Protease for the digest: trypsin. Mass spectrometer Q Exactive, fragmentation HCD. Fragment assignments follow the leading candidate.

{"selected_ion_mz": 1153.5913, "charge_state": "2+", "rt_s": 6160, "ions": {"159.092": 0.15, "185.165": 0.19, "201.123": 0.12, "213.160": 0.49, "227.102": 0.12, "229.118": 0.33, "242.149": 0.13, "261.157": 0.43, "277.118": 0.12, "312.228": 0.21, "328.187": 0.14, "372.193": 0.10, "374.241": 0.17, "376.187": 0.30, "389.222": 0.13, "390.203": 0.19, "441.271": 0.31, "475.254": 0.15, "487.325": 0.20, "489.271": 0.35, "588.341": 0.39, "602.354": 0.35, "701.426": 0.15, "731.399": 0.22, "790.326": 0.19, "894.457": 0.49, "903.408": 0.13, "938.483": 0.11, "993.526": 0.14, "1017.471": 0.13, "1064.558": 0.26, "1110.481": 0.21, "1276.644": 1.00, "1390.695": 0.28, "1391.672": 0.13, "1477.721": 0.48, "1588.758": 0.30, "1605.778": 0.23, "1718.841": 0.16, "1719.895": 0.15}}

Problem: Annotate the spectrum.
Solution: y2 +NK (261.157) | y3 +I (374.241) | y4 +L (487.325) | y5 +D (602.354) | y6 +E (731.399) | y7 +Y (894.457) | y8 +V (993.526) | y9 +A (1064.558) | y11 +PD (1276.644) | y12 +N (1390.695) | y13 +S (1477.721) | y14 +Q (1605.778) | y15 +L (1718.841) | b2 +IV (213.160) | b3 +V (312.228) | b4 +E (441.271) | b5 +F (588.341) | b6 +L (701.426) | y14-NH3 (1588.758) | a2 (185.165) | int. VE-CO (201.123) | int. VE (229.118) | int. LQ (242.149) | int. EF (277.118) | int. VVE (328.187) | int. EFL-H2O (372.193) | int. VEF (376.187) | int. FLQ (389.222) | int. EFL (390.203) | int. VVEF (475.254) | int. VEFL (489.271)

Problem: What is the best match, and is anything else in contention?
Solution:
  IVVEFLQSNPDAVYEDLINK (confidence 0.90)

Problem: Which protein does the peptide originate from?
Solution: DNA (cytosine-5)-methyltransferase 1 (Dnmt1, Q9Z330), residues 517 to 536.

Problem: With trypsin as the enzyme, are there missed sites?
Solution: Zero.